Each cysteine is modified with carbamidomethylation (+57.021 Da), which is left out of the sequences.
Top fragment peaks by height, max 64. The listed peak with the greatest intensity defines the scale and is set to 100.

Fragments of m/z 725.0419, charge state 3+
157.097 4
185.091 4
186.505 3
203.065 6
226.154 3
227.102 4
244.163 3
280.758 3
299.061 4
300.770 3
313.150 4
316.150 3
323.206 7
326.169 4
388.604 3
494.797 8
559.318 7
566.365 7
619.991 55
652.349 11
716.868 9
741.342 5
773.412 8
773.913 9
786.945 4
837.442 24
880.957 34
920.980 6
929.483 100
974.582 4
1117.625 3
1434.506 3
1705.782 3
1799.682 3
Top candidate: SDIPSGALEADESRAVSLLSR 90%
PTMs: none
Molecular formula: C90H153N27O35
Calculated monoisotopic mass: 2172.1022 Da
Mass error: +0.7 ppm
Matched intensity: 82%
Bonds covered: 9 of 20
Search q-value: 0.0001
Source protein: Galactofuranosyltransferase GlfT2 (glfT2, A0R628)
Precursor neutral mass: 2172.104 Da
Order not fixed by the main ion series: S1-D2, G6-A7, A10-D11, S13-R21
Peak labels:
157.097 4 PS-CO internal
185.091 4 PS internal
186.505 3 ?
203.065 6 b2
226.154 3 ?
227.102 4 ?
244.163 3 ?
280.758 3 ?
299.061 4 ?
300.770 3 ?
313.150 4 PSGA internal
316.150 3 b3
323.206 7 ?
326.169 4 DIP internal
388.604 3 ?
494.797 8 y9(2+)
559.318 7 y10(2+)
566.365 7 ?
619.991 55 y18(3+)
652.349 11 y12(2+)
716.868 9 y13(2+)
741.342 5 b15-H2O(2+)
773.412 8 y14(2+)
773.913 9 y14(2+) 13C
786.945 4 ?
837.442 24 y16(2+)
880.957 34 y17(2+)
920.980 6 ?
929.483 100 y18(2+)
974.582 4 ?
1117.625 3 y10
1434.506 3 ?
1705.782 3 ?
1799.682 3 ?

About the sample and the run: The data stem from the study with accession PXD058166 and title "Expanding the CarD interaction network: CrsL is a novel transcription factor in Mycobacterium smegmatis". Source species: Mycolicibacterium smegmatis. Cleaved with trypsin. Fragment spectra were generated by HCD and measured on Orbitrap Fusion Lumos.